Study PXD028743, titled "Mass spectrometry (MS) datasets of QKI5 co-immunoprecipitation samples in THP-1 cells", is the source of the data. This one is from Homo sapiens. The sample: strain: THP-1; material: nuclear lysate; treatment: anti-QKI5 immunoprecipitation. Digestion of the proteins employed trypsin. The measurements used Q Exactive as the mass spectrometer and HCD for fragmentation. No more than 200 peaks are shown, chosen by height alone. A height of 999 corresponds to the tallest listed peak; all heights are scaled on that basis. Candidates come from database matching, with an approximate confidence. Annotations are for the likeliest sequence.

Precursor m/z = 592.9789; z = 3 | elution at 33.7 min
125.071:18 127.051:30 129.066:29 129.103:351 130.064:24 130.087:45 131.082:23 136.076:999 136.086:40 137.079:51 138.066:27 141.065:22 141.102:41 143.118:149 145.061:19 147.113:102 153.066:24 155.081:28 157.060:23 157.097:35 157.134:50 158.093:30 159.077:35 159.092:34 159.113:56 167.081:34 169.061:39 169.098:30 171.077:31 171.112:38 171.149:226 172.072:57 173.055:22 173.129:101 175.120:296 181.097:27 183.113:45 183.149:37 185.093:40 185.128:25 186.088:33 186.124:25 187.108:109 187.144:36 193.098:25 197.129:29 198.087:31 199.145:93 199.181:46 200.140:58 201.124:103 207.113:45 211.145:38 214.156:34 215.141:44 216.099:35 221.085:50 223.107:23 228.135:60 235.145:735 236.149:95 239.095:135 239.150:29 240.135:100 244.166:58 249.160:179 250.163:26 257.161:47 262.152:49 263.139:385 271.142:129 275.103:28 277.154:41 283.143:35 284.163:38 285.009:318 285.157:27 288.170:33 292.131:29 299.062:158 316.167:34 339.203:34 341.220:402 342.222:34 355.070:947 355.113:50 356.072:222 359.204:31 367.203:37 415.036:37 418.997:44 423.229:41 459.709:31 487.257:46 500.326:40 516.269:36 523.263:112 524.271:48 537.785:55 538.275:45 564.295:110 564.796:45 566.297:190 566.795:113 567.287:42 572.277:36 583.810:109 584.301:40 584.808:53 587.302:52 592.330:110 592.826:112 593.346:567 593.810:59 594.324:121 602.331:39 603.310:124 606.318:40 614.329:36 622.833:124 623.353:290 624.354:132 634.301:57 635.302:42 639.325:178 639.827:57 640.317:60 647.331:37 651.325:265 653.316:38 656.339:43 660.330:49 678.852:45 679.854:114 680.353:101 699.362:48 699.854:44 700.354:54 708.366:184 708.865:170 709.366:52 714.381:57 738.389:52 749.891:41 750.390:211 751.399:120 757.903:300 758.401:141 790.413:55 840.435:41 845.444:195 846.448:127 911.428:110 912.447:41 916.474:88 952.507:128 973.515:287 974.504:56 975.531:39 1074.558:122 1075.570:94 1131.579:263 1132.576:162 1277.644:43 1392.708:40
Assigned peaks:
- 136.08: Imm-Y
- 235.15: a2
- 263.14: b2
- 757.90: y15(2+)
- 175.12: y1
- 973.52: y9
- 1131.58: y11
- 845.44: y7
- 566.30: y11(2+)
- 708.37: y14(2+)
- 708.87: y14(2+) isotope
- 1132.58: y11 isotope
- 758.40: y15(2+) isotope
- 271.14: internal-VGN
- 846.45: y7 isotope
- 622.83: y12(2+)
- 603.31: y4
- 1074.56: y10
- 679.85: y13(2+)
- 566.80: y11(2+) isotope
- 680.35: y13(2+) isotope
- 236.15: a2 isotope
- 1075.57: y10 isotope
- 916.47: y8
- 537.79: y10(2+)
- 700.35: y14-17(2+) isotope
- 709.37: y14(2+) 2nd isotope
- 587.30: precursor-17(3+)
- 137.08: Imm-Y isotope
- 660.33: y5
- 699.36: y14-18(2+)
- 257.16: internal-AGK
- 487.26: y9(2+)
- 699.85: y14-17(2+)
- 423.23: y7(2+)
- 614.33: y12-17(2+)
- 216.10: internal-GTG
- 186.09: internal-GAG
- 198.09: internal-GTG-18
- 158.09: y1-17
- 285.16: internal-GNL
Leading candidate: VYVGNLGTGAGKGE(cam)LER (prob. 0.40) or VYVGNLGTGAGKGELE(cam)R (prob. 0.30) or VYVGNLGTGAGK(cam)GELER (prob. 0.05)